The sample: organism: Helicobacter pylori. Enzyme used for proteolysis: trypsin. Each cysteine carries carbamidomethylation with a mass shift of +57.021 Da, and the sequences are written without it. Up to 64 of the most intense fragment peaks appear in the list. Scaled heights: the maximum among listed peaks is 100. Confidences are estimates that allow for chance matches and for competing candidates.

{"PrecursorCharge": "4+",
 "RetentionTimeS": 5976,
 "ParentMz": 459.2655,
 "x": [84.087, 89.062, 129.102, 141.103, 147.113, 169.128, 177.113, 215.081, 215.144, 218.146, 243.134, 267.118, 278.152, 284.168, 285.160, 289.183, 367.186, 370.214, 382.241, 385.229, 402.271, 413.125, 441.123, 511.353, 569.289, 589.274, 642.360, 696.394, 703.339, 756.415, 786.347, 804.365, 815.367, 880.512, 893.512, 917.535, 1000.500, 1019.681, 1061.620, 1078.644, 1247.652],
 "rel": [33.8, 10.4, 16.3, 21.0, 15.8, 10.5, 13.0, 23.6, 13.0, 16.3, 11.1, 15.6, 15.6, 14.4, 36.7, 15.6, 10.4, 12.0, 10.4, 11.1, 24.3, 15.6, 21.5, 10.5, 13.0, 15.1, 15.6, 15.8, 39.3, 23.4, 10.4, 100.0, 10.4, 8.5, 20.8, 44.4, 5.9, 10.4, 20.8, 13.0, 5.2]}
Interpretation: not identified
Measured neutral mass: 1833.033 Da